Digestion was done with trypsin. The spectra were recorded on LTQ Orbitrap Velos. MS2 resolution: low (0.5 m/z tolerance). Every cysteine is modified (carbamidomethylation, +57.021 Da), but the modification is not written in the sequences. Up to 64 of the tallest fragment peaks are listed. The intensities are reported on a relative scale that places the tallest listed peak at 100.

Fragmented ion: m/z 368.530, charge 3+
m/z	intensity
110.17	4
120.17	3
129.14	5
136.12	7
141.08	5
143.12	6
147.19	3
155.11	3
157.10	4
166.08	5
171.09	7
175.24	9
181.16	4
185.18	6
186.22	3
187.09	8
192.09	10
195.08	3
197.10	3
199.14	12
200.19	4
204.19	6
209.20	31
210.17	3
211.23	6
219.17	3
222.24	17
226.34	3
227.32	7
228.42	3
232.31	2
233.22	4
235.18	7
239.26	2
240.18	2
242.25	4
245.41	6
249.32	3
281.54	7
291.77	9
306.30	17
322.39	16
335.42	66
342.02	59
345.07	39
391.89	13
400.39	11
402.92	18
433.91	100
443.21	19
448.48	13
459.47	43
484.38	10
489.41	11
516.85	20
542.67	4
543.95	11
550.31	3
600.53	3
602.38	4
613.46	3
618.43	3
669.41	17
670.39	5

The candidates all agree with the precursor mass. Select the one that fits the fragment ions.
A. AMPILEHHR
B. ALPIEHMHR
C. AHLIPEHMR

Option C: AHLIPEHMR. A count of matched b and y ions gives 3 for A, 5 for B and 11 for C.

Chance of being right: 99%
Fragment annotation:
  175.24 y1 +R
  306.30 y2 +M
  443.21 y3 +H
  222.24 y3^2
  669.41 y5 +PE
  335.42 y5^2
  391.89 y6^2 +I
  448.48 y7^2 +L
  516.85 y8^2 +H
  345.07 y8^3
  209.20 b2 +AH
  181.16 a2
  322.39 b6-18^2 or b3
  110.17 immonium H
  670.39 y5 isotope